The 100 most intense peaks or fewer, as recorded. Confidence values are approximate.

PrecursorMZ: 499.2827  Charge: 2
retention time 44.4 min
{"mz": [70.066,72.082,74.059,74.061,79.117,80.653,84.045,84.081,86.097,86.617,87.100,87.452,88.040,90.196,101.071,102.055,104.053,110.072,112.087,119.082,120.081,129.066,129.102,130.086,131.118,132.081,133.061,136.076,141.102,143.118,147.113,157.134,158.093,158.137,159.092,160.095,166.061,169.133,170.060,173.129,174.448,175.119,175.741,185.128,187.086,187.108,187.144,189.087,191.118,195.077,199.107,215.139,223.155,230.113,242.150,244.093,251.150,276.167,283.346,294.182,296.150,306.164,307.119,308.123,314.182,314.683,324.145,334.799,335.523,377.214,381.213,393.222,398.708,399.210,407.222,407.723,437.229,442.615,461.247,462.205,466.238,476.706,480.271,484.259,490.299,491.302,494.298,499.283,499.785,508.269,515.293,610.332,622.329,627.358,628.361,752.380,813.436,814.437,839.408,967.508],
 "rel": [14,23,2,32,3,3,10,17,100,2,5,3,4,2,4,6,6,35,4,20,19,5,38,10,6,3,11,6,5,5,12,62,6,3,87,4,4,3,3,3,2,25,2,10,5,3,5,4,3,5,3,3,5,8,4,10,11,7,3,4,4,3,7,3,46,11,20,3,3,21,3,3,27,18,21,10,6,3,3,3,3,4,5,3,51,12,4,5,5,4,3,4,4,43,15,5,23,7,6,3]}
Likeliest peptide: AIWHLTTR
Confidence in the match: confident
Calculated monoisotopic mass: 996.5505 Da
Precursor error: +0.3 ppm
Cleavages seen: 6 of 7
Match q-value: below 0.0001
Protein: Glycogen debranching enzyme (agla, A0A8C4DB78)
Residues: 266-273
Residues whose order the peaks leave open: A1-I2
Peaks accounted for:
immonium T: 74.061
immonium L/I: 86.097
immonium L/I iso1: 87.100
immonium H: 110.072
immonium R-NH3: 112.087
a2: 157.134
y1-NH3: 158.093
a2 iso1: 158.137
immonium W: 159.092
immonium W iso1: 160.095
y1: 175.119
b2: 185.128
LT-CO internal: 187.144
LT internal: 215.139
HL-CO internal: 223.155
HL internal: 251.150
y2: 276.167
WH-CO internal: 296.150
y5^2+: 314.182
y5^2+ iso1: 314.683
WH internal: 324.145
y3: 377.214
y6-NH3^2+: 398.708
y6-NH3^2+ iso1: 399.210
y6^2+: 407.222
y6^2+ iso1: 407.723
IWH internal: 437.229
a4: 480.271
y4: 490.299
y4 iso1: 491.302
precursor^2+: 499.283
precursor^2+ iso1: 499.785
b4: 508.269
y5-NH3: 610.332
y5: 627.358
y5 iso1: 628.361
y6: 813.436
y6 iso1: 814.437

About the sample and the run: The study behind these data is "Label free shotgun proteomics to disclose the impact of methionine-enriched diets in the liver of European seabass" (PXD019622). The sample originates from Dicentrarchus labrax. The sample: material: liver; time: 85 days of feeding. The proteins had been digested by trypsin. Instrument used: Q Exactive.